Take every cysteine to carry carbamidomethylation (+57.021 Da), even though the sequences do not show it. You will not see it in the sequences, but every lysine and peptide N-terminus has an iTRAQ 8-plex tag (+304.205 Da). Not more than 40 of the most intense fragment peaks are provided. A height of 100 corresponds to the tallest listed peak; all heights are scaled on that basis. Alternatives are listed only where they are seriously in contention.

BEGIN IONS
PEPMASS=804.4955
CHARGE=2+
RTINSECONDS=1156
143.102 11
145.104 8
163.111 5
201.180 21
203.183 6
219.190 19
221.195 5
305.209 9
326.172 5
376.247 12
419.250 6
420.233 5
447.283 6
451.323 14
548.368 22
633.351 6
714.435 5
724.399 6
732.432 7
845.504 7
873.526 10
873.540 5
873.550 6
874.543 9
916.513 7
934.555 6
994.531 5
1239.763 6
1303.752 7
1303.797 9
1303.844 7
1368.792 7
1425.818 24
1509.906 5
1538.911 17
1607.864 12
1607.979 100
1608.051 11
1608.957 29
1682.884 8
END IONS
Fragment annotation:
ion	m/z
b1	376.247
b2	447.283
y1	451.323
b4	633.351
b5	732.432
b6	845.504
Candidate: AAGEVLALQK (prob. 90%)
Calculated monoisotopic mass: 1606.9868 Da; Matched intensity: 11%; Bond coverage: 6 of 9

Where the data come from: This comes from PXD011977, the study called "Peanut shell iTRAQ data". The sample was sourced from Arachis hypogaea. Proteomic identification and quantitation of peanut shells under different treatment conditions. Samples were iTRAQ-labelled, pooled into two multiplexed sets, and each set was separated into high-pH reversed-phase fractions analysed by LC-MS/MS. Proteins were digested with trypsin. Instrument for these spectra: TripleTOF 5600.